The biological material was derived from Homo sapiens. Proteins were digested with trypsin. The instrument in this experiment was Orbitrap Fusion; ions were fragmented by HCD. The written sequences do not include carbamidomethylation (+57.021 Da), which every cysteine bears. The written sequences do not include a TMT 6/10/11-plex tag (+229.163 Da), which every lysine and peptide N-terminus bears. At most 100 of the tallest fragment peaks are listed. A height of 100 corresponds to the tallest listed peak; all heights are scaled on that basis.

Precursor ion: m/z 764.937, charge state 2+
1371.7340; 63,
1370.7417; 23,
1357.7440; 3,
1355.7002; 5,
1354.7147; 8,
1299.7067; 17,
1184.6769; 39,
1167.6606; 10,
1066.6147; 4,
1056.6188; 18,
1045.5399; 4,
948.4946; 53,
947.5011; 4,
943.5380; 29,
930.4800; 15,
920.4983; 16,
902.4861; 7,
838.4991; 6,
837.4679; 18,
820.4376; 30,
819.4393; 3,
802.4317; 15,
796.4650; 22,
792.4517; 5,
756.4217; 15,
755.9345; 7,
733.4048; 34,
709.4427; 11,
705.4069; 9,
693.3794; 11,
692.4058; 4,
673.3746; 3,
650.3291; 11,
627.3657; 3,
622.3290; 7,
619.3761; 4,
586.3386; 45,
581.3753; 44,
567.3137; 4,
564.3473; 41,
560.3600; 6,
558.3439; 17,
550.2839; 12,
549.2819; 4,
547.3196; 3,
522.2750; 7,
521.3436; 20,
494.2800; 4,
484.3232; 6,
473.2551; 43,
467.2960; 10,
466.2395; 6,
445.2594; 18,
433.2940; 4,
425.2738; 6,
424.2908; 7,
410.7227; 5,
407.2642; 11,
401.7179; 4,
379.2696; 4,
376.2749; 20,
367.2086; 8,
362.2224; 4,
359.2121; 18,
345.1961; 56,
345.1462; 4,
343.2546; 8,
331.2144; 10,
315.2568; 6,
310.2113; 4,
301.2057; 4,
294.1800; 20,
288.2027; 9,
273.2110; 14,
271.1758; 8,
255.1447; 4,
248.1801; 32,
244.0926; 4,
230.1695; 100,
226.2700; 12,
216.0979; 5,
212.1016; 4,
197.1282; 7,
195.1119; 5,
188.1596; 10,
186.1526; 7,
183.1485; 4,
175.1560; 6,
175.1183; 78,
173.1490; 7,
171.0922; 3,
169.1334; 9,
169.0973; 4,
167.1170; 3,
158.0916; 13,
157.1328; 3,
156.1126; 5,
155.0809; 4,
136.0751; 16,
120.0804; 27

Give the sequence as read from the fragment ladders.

The precursor is at m/z 764.937, its charge is 2+, and its neutral mass is 1527.859 Da.

With water plus a proton (19.018) as the starting point, the y ladder from the C-terminus reads:
y1 175.1183: +156.1005 = R
y2 288.2027: +113.0844 = L/I
y4 484.3232: +196.1205 = possibly P + V (order not shown)
y5 581.3753: +97.0521 = P
y7 796.4650: +215.0897 = possibly N + T, or Q + S (order not shown)
y8 943.5380: +147.0730 = F
y9 1056.6188: +113.0808 = L/I
y10 1184.6769: +128.0581 = Q
MH+ exceeds the last y ion by 344.19, corresponding to D with the terminal +229.16

Starting from a proton (1.007), the b series reads from the N-terminus:
b1 345.1961: +344.1888 = D with the terminal +229.16
b2 473.2551: +128.0590 = Q
b3 586.3386: +113.0835 = L/I
b4 733.4048: +147.0662 = F
b5 820.4376: +87.0328 = S
b6 948.4946: +128.0570 = Q
b7 1045.5399: +97.0453 = P

These singly charged ions give only part of the sequence: DQLFSQP<196.1205>LR. L stands for leucine or isoleucine, which have the same mass.

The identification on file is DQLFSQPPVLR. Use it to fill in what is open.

Gap 196.1205 -> PV (196.121)
Peptide mass: 1527.861 Da (calculated).

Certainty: very strong, 99%
Peak identities: immonium F = 120.0804 | y1-NH3 = 158.0916 | int. PP-CO = 167.1170 | int. PV-CO = 169.1334 | y1 = 175.1183 | int. PP = 195.1119 | int. PV = 197.1282 | int. SQ = 216.0979 | tag ion = 230.1695 | y2-NH3 = 271.1758 | y2 = 288.2027 | int. PPV = 294.1800 | int. PVL = 310.2113 | b1 = 345.1961 | int. PPVL = 407.2642 | a2 = 445.2594 | y4-NH3 = 467.2960 | b2 = 473.2551 | y4 = 484.3232 | a3 = 558.3439 | y5-NH3 = 564.3473 | y5 = 581.3753 | b3 = 586.3386 | y6-NH3 = 692.4058 | a4 = 705.4069 | b4 = 733.4048 | p-H2O 2+ = 755.9345 | p-NH3 2+ = 756.4217 | y7 = 796.4650 | b5-H2O = 802.4317 | b5 = 820.4376 | a6 = 920.4983 | b6-H2O = 930.4800 | y8 = 943.5380 | b6 = 948.4946 | b7 = 1045.5399 | y9 = 1056.6188 | y10 = 1184.6769